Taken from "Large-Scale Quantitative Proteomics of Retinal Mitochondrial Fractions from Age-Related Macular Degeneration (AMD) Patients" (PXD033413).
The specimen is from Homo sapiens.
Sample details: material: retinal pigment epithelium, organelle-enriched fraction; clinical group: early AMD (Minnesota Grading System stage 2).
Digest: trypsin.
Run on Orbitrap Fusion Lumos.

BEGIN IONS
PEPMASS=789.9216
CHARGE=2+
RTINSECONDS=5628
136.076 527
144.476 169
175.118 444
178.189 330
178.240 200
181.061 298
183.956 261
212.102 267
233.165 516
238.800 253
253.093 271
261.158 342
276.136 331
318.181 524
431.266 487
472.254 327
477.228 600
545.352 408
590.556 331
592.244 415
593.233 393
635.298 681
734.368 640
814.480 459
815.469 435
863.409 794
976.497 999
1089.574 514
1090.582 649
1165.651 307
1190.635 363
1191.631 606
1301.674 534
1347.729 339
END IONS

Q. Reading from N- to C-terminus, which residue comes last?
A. K, lysine.

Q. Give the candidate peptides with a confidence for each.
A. IFQTLLEVSASQDK 99%

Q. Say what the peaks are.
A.
477.228  y4
635.298  y6
734.368  y7
863.409  y8
976.497  y9
1089.574  y10
1190.635  y11
261.158  b2
1301.674  y12-NH3
472.254  b4-H2O
233.165  a2
276.136  FQ internal
1090.582  y10 13C

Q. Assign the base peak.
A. The signal at m/z 976.497 corresponds to y9, namely the last 9 residues (LEVSASQDK), charge 1+.

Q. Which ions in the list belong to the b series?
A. b2.

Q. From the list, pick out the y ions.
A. y4, y6, y7, y8, y9, y10 and y11.

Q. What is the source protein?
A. DENN domain-containing protein 11 (DENND11, A4D1U4), residues 400 to 413.